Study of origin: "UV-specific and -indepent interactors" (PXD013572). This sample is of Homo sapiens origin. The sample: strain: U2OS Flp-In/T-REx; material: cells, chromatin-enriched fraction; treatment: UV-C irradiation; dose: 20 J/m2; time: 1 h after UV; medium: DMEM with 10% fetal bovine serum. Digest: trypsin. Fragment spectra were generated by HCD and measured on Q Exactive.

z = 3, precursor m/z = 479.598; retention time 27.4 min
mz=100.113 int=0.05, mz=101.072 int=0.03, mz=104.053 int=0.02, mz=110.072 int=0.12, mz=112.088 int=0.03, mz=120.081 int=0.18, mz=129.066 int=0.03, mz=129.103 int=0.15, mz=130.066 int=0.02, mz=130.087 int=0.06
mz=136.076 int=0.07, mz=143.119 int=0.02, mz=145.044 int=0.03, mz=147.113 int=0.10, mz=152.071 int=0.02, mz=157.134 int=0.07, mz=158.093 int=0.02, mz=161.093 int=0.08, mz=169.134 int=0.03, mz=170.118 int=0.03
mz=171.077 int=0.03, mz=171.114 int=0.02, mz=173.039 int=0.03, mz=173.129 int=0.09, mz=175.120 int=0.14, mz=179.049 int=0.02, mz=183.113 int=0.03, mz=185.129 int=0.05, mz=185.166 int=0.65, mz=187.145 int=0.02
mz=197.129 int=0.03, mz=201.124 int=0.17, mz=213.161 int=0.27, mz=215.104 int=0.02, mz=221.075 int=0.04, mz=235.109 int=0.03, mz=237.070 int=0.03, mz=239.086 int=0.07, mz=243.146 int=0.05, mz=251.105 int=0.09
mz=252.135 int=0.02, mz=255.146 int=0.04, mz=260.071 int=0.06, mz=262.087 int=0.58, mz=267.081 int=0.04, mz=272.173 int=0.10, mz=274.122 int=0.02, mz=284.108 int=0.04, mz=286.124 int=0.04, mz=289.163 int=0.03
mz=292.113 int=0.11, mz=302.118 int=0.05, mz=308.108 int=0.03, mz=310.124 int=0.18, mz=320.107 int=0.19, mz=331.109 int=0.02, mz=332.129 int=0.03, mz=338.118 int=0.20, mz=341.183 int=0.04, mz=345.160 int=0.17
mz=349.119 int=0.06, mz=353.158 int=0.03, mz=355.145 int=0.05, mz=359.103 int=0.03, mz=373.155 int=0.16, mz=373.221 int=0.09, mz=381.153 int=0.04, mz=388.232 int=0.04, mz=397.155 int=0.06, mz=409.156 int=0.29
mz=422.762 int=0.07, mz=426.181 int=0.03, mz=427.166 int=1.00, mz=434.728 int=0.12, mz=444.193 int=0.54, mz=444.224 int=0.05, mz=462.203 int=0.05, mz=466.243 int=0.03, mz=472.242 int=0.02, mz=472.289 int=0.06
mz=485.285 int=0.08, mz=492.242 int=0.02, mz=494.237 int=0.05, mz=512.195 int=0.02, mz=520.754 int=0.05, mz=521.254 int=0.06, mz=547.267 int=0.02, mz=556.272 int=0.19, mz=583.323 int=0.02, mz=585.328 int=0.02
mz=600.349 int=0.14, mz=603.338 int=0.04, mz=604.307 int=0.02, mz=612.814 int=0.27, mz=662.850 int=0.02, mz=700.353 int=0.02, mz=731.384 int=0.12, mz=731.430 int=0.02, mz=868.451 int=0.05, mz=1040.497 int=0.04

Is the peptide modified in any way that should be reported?
No.

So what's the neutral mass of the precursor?
The calculation (m/z − 1.00728) × 3 returns 1435.772 Da.

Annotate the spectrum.
* 175.120 = y1 +R
* 272.173 = y2 +P
* 373.221 = y3 +T
* 472.289 = y4 +V
* 600.349 = y5 +Q
* 731.384 = y6 +M
* 868.451 = y7 +H
* 434.728 = y7^2+
* 492.242 = y8^2+ +D
* 1040.497 = y9 +G
* 520.754 = y9^2+
* 556.272 = y10^2+ +A
* 612.814 = y11^2+ +L
* 213.161 = b2 +LV
* 158.093 = y1-NH3
* 255.146 = y2-NH3
* 583.323 = y5-NH3
* 547.267 = y10-H2O^2+
* 185.166 = a2
* 381.153 = int AGDH
* 512.195 = int DHMQ
* 101.072 = imm Q
* 104.053 = imm M
* 110.072 = imm H
* 112.088 = imm R-NH3
* 521.254 = y9^2+ isotope

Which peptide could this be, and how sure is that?
LVLAGDHMQVTPR [0.99]

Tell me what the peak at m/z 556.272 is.
The peak at m/z 556.272 comes from y10^2+, that is, the last 10 residues (AGDHMQVTPR), charge 2+.

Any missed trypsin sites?
The peptide contains none.